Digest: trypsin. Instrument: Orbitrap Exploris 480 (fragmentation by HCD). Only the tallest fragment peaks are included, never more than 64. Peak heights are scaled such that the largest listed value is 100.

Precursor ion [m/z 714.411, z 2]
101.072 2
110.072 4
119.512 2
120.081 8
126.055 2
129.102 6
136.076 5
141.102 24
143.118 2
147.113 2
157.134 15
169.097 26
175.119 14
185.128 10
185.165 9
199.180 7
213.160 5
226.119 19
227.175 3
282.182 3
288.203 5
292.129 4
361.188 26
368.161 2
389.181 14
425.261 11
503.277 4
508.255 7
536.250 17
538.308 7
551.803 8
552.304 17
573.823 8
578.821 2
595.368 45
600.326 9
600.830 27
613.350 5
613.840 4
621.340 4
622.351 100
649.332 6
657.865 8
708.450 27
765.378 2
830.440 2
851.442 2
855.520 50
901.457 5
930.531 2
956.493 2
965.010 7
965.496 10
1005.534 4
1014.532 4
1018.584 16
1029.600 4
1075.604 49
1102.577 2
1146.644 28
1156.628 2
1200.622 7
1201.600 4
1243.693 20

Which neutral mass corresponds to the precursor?
Evaluating 2 × (m/z − 1.00728) gives 1426.807 Da.

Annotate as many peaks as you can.
175.119 [y_1 +R] | 288.203 [y_2 +I] | 425.261 [y_3 +H] | 595.368 [y_5 +GL] | 708.450 [y_6 +I] | 855.520 [y_7 +F] | 1018.584 [y_8 +Y] | 1075.604 [y_9 +G] | 538.308 [y_9^2+] | 1146.644 [y_10 +A] | 573.823 [y_10^2+] | 1243.693 [y_11 +P] | 622.351 [y_11^2+] | 657.865 [y_12^2+ +A] | 185.128 [b_2 +LA] | 282.182 [b_3 +P] | 613.840 [y_11-NH3^2+] | 157.134 [a_2] | 141.102 [int AP-CO] | 169.097 [int AP] | 226.119 [int PAG] | 292.129 [int AGY] | 368.161 [int GYF] | 389.181 [int PAGY] | 536.250 [int PAGYF] | 649.332 [int PAGYFI] | 110.072 [imm(H)] | 120.081 [imm(F)] | 136.076 [imm(Y)]

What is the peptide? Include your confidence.
LAPAGYFIGLHIR [high]

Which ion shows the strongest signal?
The peak at m/z 622.351 is assigned to y_11^2+, which represents the last 11 residues (PAGYFIGLHIR), charge 2+.

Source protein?
Transcriptional regulator, LuxR family (Pden_0786, A1B054), residues 17 to 29.

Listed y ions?
y1, y2, y3, y5, y6, y7, y8, y9, y10, y11 and y12.

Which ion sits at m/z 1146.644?
The peak at m/z 1146.644 belongs to y_10, i.e. the last 10 residues (AGYFIGLHIR), charge 1+.